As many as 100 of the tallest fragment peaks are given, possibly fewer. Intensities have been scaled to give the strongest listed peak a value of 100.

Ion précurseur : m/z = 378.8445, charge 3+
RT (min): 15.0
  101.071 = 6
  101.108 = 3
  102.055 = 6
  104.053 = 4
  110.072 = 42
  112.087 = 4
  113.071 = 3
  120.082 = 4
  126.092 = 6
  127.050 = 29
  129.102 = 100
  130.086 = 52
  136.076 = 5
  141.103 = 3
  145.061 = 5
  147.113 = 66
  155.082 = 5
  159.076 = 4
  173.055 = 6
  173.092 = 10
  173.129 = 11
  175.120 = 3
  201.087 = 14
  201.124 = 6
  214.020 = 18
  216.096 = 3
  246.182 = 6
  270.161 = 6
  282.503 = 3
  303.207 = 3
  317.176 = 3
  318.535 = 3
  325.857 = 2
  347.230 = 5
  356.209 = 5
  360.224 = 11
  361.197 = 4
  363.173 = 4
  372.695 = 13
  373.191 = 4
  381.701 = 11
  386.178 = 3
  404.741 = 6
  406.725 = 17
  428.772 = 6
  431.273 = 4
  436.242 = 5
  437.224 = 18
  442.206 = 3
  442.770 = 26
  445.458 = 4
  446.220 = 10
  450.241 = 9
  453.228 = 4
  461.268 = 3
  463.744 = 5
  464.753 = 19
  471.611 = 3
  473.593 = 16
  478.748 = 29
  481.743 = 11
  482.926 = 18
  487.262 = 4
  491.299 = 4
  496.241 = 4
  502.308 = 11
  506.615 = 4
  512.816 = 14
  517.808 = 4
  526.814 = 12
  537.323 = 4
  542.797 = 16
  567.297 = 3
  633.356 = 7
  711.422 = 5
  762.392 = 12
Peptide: GDAEEMAQRK (0.99)
Modified residues: none
Calculated monoisotopic mass: 1133.5135 Da
Explained intensity: 43%
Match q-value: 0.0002
Species: Mus musculus
Fragment ions: y1-H2O = 129.102; y1 = 147.113; y1-NH3 = 130.086; y7-H2O++ = 437.224; y6-H2O++ = 372.695; y6 = 762.392; y6++ = 381.701; y8++ = 481.743; y4 = 502.308; y7++ = 446.220; y5 = 633.356; b2 = 173.055; immonium Q = 101.071; immonium E = 102.055; a2 = 145.061; y6-NH3++ = 373.191; immonium M = 104.053; y3 = 431.273; immonium R-NH3 = 112.087; immonium K = 101.108; a3 = 216.096; y5++ = 317.176

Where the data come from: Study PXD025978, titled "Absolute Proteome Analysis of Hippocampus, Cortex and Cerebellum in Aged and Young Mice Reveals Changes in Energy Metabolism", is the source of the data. The specimen is from Mus musculus. Sample details: strain: C57BL/10J; extract: SDS lysate, MED FASP LysC and trypsin digest. Cleaved with trypsin. The fragmentation method was HCD, and the measurements were made on Q Exactive HF.